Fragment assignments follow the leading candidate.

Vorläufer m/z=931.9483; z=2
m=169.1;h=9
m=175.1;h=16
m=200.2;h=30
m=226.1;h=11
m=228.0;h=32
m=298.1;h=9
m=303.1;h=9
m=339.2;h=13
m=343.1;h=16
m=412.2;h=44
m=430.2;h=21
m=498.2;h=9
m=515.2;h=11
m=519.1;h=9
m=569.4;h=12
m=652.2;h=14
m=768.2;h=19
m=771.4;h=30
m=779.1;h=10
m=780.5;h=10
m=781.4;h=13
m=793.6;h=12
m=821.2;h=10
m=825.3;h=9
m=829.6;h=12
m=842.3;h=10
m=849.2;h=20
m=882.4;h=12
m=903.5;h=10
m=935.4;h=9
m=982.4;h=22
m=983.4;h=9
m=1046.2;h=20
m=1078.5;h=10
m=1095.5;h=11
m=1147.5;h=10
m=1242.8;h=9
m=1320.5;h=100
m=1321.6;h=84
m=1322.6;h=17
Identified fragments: 175.1 is y1+ +R; 781.4 is y6+; 982.4 is y8+ +SN; 1095.5 is y9+ +L; 1320.5 is y11+ +PQ; 228.0 is b2+ +NL; 343.1 is b3+ +D; 430.2 is b4+ +S; 412.2 is b4-H2O+; 200.2 is a2+; 515.2 is a5+; 983.4 is y8+ 13C; 1321.6 is y11+ 13C
Possible peptides: {"NLDSIPQLSNFSEQDR": "confident, 99%"}
Mods: none; Theoretical neutral mass: 1861.8806 Da; Explained intensity: 55%; Source protein: L-lysine 2,3-aminomutase (Tery_4391, Q10WJ5); Position in protein: 17-32

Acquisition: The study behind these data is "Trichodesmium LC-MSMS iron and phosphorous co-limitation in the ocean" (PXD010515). organism=Trichodesmium erythraeum IMS101. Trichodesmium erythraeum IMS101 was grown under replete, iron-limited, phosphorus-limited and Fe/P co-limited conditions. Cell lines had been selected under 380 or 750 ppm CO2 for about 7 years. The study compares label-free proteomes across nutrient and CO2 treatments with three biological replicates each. Digested with trypsin. Instrument | Orbitrap Fusion. Expect fragment mass errors of up to 0.5 m/z.